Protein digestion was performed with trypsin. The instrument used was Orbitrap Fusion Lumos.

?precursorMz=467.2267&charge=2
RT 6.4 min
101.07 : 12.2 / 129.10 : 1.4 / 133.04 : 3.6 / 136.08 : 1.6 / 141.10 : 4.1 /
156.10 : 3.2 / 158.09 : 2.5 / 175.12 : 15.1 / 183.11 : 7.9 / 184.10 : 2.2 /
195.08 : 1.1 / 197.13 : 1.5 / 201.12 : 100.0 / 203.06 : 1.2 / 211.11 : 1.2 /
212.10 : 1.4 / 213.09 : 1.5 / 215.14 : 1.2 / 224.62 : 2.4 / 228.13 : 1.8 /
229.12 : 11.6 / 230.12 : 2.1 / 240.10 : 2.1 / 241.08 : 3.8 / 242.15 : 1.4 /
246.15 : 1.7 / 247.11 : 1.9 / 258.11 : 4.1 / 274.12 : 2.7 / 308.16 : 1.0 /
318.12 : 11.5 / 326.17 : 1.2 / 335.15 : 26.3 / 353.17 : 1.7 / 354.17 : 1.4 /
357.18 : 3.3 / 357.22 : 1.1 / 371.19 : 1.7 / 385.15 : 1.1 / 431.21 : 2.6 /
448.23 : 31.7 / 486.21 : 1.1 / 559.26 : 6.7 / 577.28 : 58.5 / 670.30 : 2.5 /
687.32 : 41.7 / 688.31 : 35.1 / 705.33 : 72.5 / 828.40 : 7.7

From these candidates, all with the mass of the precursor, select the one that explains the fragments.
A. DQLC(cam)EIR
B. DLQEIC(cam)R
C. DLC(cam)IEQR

B
b and y ions matched to peaks: 3 for A, 8 for B and 4 for C.

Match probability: 99%
What each peak is: 101.07 immonium Q, 133.04 immonium C(cam), 158.09 y1-NH3, 175.12 y1, 201.12 a2, 211.11 b2-H2O, 229.12 b2, 230.12 int. QE-CO, 240.10 int. QE-H2O, 242.15 int. LQ, 258.11 int. QE, 318.12 y2-NH3, 335.15 y2, 353.17 y5^2, 357.18 b3, 371.19 int. LQE, 431.21 y3-NH3, 448.23 y3, 559.26 y4-H2O, 577.28 y4, 687.32 y5-H2O, 688.31 y5-NH3, 705.33 y5